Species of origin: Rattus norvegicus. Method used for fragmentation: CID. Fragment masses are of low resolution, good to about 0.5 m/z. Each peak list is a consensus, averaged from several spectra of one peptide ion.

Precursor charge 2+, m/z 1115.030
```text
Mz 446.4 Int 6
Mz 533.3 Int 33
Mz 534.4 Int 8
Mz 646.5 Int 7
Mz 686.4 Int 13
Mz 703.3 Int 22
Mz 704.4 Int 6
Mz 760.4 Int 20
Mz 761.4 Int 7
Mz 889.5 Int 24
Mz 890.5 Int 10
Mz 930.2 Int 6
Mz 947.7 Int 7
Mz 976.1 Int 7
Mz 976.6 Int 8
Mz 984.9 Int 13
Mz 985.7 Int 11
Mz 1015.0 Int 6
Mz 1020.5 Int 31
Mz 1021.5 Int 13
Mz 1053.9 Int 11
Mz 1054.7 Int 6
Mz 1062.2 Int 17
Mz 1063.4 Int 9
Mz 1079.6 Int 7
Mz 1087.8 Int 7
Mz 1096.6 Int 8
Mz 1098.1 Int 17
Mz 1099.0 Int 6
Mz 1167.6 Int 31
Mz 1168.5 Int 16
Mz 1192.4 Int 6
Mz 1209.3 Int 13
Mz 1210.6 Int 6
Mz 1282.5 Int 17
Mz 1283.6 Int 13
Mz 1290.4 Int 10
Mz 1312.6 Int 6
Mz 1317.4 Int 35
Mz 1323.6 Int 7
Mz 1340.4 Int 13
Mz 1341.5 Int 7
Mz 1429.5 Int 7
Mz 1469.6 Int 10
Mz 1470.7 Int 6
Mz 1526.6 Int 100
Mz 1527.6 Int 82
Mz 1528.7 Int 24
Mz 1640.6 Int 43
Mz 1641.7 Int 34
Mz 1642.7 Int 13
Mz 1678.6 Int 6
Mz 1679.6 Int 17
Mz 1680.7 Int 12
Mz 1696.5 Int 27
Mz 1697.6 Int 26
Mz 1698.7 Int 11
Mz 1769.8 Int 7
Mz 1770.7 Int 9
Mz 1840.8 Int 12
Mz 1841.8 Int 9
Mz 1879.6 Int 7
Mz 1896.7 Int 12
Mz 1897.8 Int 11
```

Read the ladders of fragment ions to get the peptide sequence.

The neutral mass calculated from the precursor m/z 1115.030 and charge 2+ is 2228.045 Da.

In the y series, reading runs from the C-terminus and begins at water plus a proton (19.018):
y(n) 446.4: +427.4 = a gap that this step does not resolve
y(n) 533.3: +86.9 = S
y(n) 646.5: +113.2 = L/I
y(n) 760.4: +113.9 = N
y(n) 889.5: +129.1 = E
y(n) 1020.5: +131.0 = M
y(n) 1167.6: +147.1 = F
y(n) 1282.5: +114.9 = D
y(n) 1429.5: +147.0 = F
y(n) 1526.6: +97.1 = P
y(n) 1640.6: +114.0 = N
y(n) 1769.8: +129.2 = E
y(n) 1840.8: +71.0 = A
From the final y ion to the whole peptide (MH+): 388.3 = a gap that this step does not resolve

b ladder (N-terminus first), start = proton (1.007):
b(n) 703.3: +702.3 = a gap that this step does not resolve
b(n) 1062.2: +358.9 = a gap that this step does not resolve
b(n) 1209.3: +147.1 = F
b(n) 1340.4: +131.1 = M
b(n) 1469.6: +129.2 = E
b(n) 1696.5: +226.9 = maybe A + R, or K/Q + V, or L/I + N; order not shown
b(n) 1896.7: +200.2 = maybe A + E, or C + P, or L/I + S, or T + V; order not shown
The gap from the last b ion to the whole peptide (MH+, less water) is 314.3, which corresponds to maybe K/Q + W; order not shown

Given the precursor mass, the b ion at 1896.7 and the y ion at 446.4 break bonds that are 113.0 apart: L/I

Combined: <gap 388.3>AENPFDFMENLSL<gap 314.3>. These steps give only the mass of each gap. Mass does not tell L from I, so L stands for either.

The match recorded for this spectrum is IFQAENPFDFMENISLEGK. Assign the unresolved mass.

Gap 388.3 -> IFQ (388.211)
Gap 314.3 -> EGK (314.159)
Total: 2228.046 Da calculated, 2228.045 Da from the precursor.

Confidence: 99%
Assignments:
446.4: y4+
533.3: y5+
534.4: y5+ M+1
646.5: y6+
686.4: b6-NH3+
703.3: b6+
704.4: b6+ M+1
760.4: y7+
761.4: y7+ M+1
889.5: y8+
890.5: y8+ M+1
930.2: b8-NH3+
976.1: y17-H2O++
984.9: y17++
1020.5: y9+
1021.5: y9+ M+1
1062.2: b9+
1167.6: y10+
1168.5: y10+ M+1
1192.4: b10-NH3+
1209.3: b10+
1282.5: y11+
1283.6: y11+ M+1
1312.6: a11+
1323.6: b11-NH3+
1340.4: b11+
1341.5: b11+ M+1
1429.5: y12+
1469.6: b12+
1470.7: b12+ M+1
1526.6: y13+
1527.6: y13+ M+1
1640.6: y14+
1641.7: y14+ M+1
1678.6: b14-H2O+
1679.6: b14-NH3+
1680.7: b14-NH3+ M+1
1696.5: b14+
1697.6: b14+ M+1
1769.8: y15+
1770.7: y15+ M+1
1840.8: y16+
1841.8: y16+ M+1
1879.6: b16-NH3+
1896.7: b16+
1897.8: b16+ M+1